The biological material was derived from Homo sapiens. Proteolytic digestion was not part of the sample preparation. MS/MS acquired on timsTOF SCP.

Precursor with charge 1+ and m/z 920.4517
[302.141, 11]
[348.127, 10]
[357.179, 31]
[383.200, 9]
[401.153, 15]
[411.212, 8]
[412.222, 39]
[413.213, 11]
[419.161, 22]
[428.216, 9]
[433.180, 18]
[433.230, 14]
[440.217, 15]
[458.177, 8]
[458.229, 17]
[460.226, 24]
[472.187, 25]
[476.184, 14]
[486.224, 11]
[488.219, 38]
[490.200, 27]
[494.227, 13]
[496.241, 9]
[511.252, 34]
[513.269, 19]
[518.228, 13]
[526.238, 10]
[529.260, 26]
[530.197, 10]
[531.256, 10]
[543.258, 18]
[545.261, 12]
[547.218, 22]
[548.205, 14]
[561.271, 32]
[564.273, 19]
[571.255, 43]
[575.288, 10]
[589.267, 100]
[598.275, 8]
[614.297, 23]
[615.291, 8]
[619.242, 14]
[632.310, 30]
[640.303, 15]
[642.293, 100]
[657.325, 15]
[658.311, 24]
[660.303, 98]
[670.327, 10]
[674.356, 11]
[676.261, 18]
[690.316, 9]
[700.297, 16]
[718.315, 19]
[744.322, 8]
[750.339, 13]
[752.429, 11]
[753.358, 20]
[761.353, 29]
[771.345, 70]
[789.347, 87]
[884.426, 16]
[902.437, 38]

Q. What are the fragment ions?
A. 433.230 (y4+) | 564.273 (y5+) | 750.339 (y7+) | 357.179 (b4+) | 488.219 (b5+) | 589.267 (b6+) | 660.303 (b7+) | 789.347 (b8+) | 571.255 (b6-H2O+) | 642.293 (b7-H2O+) | 771.345 (b8-H2O+) | 460.226 (a5+) | 561.271 (a6+) | 632.310 (a7+) | 761.353 (a8+) | 902.437 (precursor-H2O+) | 302.141 (internal-TAE) | 348.127 (internal-DMT) | 419.161 (internal-ADMT) | 433.180 (internal-MTAE)

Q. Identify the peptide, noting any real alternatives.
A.
1. GLADMTAEL (prob. 99%)

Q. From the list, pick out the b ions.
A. b4, b5, b6, b7 and b8.